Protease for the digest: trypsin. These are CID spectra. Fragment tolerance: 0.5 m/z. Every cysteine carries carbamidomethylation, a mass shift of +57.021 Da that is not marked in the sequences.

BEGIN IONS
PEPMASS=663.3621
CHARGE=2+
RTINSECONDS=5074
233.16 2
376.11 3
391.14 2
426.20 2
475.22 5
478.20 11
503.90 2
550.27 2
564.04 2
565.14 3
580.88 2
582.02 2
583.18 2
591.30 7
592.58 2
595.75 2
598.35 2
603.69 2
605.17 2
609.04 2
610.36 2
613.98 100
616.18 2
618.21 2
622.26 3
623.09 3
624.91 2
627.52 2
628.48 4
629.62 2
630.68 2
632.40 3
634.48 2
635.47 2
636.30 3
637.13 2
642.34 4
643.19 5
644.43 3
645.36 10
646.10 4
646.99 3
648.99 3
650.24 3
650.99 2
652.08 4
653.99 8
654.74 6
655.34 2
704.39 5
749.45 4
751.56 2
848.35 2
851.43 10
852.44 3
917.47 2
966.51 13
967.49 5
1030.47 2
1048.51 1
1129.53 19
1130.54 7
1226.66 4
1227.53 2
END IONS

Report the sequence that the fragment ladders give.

The neutral mass calculated from the precursor m/z 663.3621 and charge 2+ is 1324.710 Da.

y series read C-terminus first; origin at water plus a proton (19.018):
y ion 478.20: +459.18 = a gap, not read here
y ion 591.30: +113.10 = L/I
y ion 704.39: +113.09 = L/I
y ion 851.43: +147.04 = F
y ion 966.51: +115.08 = D
y ion 1129.53: +163.02 = Y
y ion 1226.66: +97.13 = P
Going from the last y ion to the whole peptide (MH+): 99.06 = V

We read the b series from the N-terminus, starting from a proton (1.007):
b ion 475.22: +474.21 = a gap, not read here
b ion 622.26: +147.04 = F
b ion 848.35: +226.09 = a gap that could be E + P, or L/I + L/I
b ion 1048.51: +200.16 = a gap that could be A + E, or L/I + S, or T + V
Delta (MH+ - H2O - last b): 259.20 = a gap that could be C(+57.02) + V, or K/Q + M

What the steps support is VPYDFLL(200.16 Da)(259.20 Da); they leave the rest open. Each L may be isoleucine.

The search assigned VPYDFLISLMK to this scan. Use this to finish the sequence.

SL weighs 200.116, for the gap of 200.16.
MK weighs 259.135, for the gap of 259.20.
The whole peptide comes to 1324.710 Da, against 1324.710 measured.

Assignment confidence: very high, 99%
Peak identities: 475.22 -> b(4)+, 478.20 -> y(4)+, 591.30 -> y(5)+, 613.98 -> y(10)++, 622.26 -> b(5)+, 653.99 -> parent-H2O++, 704.39 -> y(6)+, 848.35 -> b(7)+, 851.43 -> y(7)+, 852.44 -> y(7)+ 13C, 917.47 -> b(8)-H2O+, 966.51 -> y(8)+, 967.49 -> y(8)+ 13C, 1030.47 -> b(9)-H2O+, 1048.51 -> b(9)+, 1129.53 -> y(9)+, 1130.54 -> y(9)+ 13C, 1226.66 -> y(10)+, 1227.53 -> y(10)+ 13C